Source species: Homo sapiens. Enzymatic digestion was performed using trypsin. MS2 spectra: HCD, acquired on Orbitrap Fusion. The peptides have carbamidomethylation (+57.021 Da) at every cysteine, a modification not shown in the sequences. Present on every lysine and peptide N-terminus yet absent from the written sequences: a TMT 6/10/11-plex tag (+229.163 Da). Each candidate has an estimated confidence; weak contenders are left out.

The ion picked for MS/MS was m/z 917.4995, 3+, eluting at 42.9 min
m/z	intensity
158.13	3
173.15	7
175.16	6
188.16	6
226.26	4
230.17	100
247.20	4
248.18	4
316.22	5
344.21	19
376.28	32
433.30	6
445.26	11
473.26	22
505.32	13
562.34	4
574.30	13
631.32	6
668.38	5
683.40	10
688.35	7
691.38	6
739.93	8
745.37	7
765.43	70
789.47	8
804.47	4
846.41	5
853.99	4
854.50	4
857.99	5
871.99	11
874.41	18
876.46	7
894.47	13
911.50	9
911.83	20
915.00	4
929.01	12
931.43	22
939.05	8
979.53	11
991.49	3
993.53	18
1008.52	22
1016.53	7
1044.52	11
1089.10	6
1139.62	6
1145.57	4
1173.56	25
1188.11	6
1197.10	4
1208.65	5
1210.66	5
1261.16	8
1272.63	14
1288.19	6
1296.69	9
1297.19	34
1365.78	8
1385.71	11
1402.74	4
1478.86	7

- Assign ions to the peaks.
  376.28 -> y(1), 505.32 -> y(2), 668.38 -> y(3), 765.43 -> y(4), 894.47 -> y(5), 1008.52 -> y(6), 1365.78 -> y(7), 683.40 -> y(7) 2+, 1478.86 -> y(8), 739.93 -> y(8) 2+, 789.47 -> y(9) 2+, 853.99 -> y(10) 2+, 939.05 -> y(12) 2+, 1089.10 -> y(16) 2+, 1139.62 -> y(17) 2+, 344.21 -> b(1), 473.26 -> b(2), 574.30 -> b(3), 631.32 -> b(4), 688.35 -> b(5), 745.37 -> b(6), 874.41 -> b(7), 931.43 -> b(8), 1044.52 -> b(9), 1173.56 -> b(10), 1272.63 -> b(11), 1385.71 -> b(12), 871.99 -> b(13) 2+, 929.01 -> b(14) 2+, 993.53 -> b(15) 2+, 1188.11 -> b(18) 2+, 876.46 -> y(5)-H2O, 991.49 -> y(6)-NH3, 316.22 -> a(1), 445.26 -> a(2), 1145.57 -> a(10), 911.50 -> p-H2O 3+, 911.83 -> p-NH3 3+, 230.17 -> tag ion, 854.50 -> y(10) 2+ isotope

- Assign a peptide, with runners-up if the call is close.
  #1 NETGGGEGIEVLKNEPYEK (prob. 99%)

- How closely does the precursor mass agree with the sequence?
  Taking 917.4987 as the calculated m/z, the error equals +0.9 ppm.

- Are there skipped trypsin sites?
  Missed after K13; count 1.

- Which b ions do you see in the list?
  b1, b2, b3, b4, b5, b6, b7, b8, b9, b10, b11, b12, b13, b14, b15 and b18.

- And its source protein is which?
  Phosphatidylinositol transfer protein beta isoform (PITPNB, P48739), residues 32 to 50.